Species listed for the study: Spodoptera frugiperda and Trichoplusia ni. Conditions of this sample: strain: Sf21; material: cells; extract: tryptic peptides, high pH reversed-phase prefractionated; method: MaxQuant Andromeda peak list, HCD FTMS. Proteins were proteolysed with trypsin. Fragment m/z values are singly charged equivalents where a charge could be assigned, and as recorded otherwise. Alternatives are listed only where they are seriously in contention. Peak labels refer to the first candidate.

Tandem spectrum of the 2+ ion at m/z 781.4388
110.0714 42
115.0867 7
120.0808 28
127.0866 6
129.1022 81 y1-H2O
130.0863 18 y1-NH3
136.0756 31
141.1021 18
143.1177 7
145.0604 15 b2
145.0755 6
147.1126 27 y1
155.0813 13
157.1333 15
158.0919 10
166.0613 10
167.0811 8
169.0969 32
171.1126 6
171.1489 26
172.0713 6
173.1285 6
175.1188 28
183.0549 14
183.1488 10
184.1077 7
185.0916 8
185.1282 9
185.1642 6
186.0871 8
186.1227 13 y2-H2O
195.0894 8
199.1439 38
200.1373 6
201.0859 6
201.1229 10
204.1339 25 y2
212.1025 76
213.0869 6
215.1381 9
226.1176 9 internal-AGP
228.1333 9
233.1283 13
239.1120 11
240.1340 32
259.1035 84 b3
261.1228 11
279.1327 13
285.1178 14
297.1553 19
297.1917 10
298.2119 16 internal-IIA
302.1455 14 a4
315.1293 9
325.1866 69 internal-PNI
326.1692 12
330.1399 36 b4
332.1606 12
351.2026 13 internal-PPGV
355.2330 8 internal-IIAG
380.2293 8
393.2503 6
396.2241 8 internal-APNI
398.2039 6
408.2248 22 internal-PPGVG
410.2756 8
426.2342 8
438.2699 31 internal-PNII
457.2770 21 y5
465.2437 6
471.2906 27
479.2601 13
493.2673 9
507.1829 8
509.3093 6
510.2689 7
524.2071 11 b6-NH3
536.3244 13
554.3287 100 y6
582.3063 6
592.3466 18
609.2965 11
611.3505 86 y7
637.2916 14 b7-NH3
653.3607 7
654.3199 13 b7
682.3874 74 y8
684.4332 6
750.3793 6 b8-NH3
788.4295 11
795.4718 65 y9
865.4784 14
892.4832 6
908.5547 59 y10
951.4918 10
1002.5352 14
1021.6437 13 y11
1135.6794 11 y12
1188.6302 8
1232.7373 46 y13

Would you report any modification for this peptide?
No, there is none to report.

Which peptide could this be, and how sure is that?
SGNAPNIIIAGPPGVGK - secure